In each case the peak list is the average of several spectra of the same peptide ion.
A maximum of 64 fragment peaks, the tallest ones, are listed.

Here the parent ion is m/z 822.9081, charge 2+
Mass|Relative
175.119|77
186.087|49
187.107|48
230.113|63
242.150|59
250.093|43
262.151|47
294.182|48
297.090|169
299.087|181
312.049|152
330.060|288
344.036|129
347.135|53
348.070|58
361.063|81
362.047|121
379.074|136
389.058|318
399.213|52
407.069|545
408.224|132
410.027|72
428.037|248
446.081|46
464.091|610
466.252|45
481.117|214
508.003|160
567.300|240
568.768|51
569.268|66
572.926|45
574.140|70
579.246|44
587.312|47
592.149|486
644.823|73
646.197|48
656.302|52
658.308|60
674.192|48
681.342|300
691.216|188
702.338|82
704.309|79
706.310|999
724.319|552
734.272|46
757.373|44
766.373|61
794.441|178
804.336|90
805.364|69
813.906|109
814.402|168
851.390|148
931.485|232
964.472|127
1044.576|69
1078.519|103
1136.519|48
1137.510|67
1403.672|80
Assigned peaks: 681.342 is y6 | 567.300 is y5 | 931.485 is y8 | 814.402 is prec-NH3^2+ | 851.390 is b7 | 964.472 is b8 | 813.906 is prec-H2O^2+ | 1078.519 is b9 | 702.338 is y12^2+ | 1403.672 is y12 | 175.119 is y1 | 644.823 is y11^2+ | 1044.576 is y9 | 766.373 is y13^2+ | 242.150 is b2 | 399.213 is y3 | 262.151 is y2 | 587.312 is y10^2+ | 466.252 is y8^2+
Assignment: LQDDELHINPAHSR
ID confidence: 99%
Alternatives: none in contention
PTMs: none
Calculated monoisotopic mass: 1643.8016 Da
Cleavages seen: 12 of 13

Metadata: The sample was obtained from Escherichia coli. Fragmentation method: HCD.